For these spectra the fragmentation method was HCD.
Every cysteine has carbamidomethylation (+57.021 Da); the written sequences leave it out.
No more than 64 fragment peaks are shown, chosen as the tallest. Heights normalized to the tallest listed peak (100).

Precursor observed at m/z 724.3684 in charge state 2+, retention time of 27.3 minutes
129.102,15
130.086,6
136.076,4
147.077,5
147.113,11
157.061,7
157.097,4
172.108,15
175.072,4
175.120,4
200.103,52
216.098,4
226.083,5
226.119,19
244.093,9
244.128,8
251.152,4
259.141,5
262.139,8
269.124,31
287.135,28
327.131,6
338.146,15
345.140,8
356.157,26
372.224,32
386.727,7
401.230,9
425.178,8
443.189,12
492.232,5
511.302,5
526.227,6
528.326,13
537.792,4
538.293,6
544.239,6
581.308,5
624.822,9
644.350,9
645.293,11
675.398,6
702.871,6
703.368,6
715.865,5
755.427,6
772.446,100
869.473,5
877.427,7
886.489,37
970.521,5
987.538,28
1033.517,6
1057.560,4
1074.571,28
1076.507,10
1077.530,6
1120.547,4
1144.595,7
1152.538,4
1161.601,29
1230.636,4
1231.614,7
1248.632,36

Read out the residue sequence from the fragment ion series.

Neutral mass 1446.722 Da (precursor m/z 724.3684, 2+).

Here is the y series, read from the C-terminus and starting from water plus a proton (19.018):
y1 147.113: +128.095 = K
y3 372.224: +225.111 = perhaps P + Q (order unknown)
y4 528.326: +156.102 = R
y5 675.398: +147.072 = F
y6 772.446: +97.048 = P
y7 886.489: +114.043 = N
y8 987.538: +101.049 = T
y9 1074.571: +87.033 = S
y10 1161.601: +87.030 = S
y11 1248.632: +87.031 = S
From the end of the y ladder to the whole peptide (MH+): 199.10 = perhaps A + Q (order unknown)

The b ions, taken from the N-terminus, build up from a proton (1.007):
b2 200.103: +199.096 = perhaps A + Q (order unknown)
b3 287.135: +87.032 = S
b(n) 1076.507: +789.372 = unidentified residues
Gap between the last b ion and the whole peptide (MH+, less water): 353.21 = unidentified residues

So far the sequence reads <gap 199.096>SSSTNPFR<gap 225.111>K, with masses in place of the unread parts.

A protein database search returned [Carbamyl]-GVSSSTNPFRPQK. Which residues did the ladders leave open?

Gap 199.096 -> [Carbamyl]-GV (199.096)
Gap 225.111 -> PQ (225.111)
Its calculated mass is 1446.722 Da, and the precursor gives 1446.722.

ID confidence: 99%
Labelled peaks: y1 147.113, y3 372.224, y4 528.326, y5 675.398, y6 772.446, y6^2+ 386.727, y7 886.489, y8 987.538, y9 1074.571, y9^2+ 537.792, y10 1161.601, y10^2+ 581.308, y11 1248.632, y11^2+ 624.822, b2 200.103, b3 287.135, b10 1076.507, y1-H2O 129.102, y1-NH3 130.086, y4-NH3 511.302, y6-NH3 755.427, y11-NH3 1231.614, b3-H2O 269.124, b4-H2O 356.157, b5-H2O 443.189, b6-H2O 544.239, a2 172.108, a3 259.141, int SS-CO 147.077, int SS-H2O 157.061, int SS 175.072, int TN 216.098, int PQ 226.119, int PFR 401.230, y9^2+ isotope 538.293